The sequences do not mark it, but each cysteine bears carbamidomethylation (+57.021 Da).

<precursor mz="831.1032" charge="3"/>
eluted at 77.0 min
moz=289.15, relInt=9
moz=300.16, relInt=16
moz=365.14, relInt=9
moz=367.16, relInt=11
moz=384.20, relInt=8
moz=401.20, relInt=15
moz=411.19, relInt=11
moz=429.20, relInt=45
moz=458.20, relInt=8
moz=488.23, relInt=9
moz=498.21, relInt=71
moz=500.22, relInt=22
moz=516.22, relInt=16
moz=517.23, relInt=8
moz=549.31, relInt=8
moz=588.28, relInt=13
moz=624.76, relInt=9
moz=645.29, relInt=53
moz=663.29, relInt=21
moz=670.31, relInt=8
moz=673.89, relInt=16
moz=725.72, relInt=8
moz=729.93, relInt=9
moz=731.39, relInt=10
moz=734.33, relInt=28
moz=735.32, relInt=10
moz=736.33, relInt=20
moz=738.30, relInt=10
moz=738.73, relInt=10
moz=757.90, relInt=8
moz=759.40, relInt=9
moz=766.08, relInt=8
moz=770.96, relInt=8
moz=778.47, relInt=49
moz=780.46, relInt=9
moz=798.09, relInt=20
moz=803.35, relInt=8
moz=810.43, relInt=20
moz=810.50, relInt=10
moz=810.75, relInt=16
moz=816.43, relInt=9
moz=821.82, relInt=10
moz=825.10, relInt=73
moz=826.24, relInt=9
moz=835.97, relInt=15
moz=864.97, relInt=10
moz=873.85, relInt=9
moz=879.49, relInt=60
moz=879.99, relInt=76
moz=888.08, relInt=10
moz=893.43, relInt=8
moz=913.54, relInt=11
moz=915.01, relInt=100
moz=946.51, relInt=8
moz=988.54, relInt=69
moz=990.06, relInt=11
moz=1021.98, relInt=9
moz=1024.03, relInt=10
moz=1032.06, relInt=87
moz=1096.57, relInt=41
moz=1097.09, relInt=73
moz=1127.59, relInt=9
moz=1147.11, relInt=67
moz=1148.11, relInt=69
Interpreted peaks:
- 913.54: y9
- 729.93: y13^2
- 778.47: y14^2
- 835.97: y15^2
- 879.49: y16^2
- 915.01: y17^2
- 988.54: y18^2
- 1032.06: y19^2
- 1096.57: y20^2
- 731.39: y20^3
- 1147.11: y21^2
- 300.16: b3
- 429.20: b4
- 663.29: b6
- 734.33: b7
- 411.19: b4-H2O
- 498.21: b5-H2O
- 645.29: b6-H2O
- 803.35: b8-H2O
- 825.10: p-H2O^3
- 879.99: y16^2+i
Proposed sequence: [Delta:H(2)C(2)]-TATESFASDPILYRPVAVALDTK, probability 35%

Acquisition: The sample was obtained from Homo sapiens. Recorded for this sample: material: esophagogastric junction tissue. Enzymatic digestion was performed using trypsin. Acquisition was done on autoflex.